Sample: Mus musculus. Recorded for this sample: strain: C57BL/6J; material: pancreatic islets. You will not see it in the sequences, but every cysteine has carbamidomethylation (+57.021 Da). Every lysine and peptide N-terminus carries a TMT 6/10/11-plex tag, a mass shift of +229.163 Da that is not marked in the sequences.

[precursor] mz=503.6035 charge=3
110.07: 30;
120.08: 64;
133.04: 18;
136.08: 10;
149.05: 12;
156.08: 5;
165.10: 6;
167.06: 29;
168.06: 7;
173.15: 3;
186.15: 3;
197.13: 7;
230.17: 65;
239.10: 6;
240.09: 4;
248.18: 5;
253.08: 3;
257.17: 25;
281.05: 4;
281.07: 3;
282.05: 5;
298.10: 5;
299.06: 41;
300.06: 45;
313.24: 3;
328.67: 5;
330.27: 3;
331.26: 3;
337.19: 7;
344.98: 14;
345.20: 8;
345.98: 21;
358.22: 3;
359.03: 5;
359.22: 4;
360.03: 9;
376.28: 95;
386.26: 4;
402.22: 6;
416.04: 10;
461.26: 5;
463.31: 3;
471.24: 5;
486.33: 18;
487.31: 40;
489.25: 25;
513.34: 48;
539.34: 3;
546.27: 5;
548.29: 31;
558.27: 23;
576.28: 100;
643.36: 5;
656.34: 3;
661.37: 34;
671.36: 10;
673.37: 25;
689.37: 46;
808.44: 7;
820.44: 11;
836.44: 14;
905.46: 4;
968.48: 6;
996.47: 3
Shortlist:
  N(+0.98)GSSIFCHK (confidence 0.99)
PTMs: deamidation on N1; Elemental formula: C60[13C]8H107N15[15N]2O19S; Monoisotopic mass: 1507.7859 Da; Precursor error: +1.8 ppm; Share of listed intensity explained: 67%; Backbone bonds with an ion: 8 of 8; Species: Mus musculus; Neutral mass: 1507.789 Da
Assignments:
110.07  imm(H)
120.08  imm(F)
133.04  imm(C(cam))
230.17  tag ion
257.17  y2^2
298.10  int CH
328.67  y3-NH3^2
337.19  y3^2
345.20  b1
376.28  y1
402.22  b2
461.26  a3
471.24  b3-H2O
489.25  b3
513.34  y2
548.29  a4
558.27  b4-H2O
576.28  b4
656.34  y3-NH3
661.37  a5
671.36  b5-H2O
673.37  y3
689.37  b5
808.44  a6
820.44  y4
836.44  b6
968.48  a7
996.47  b7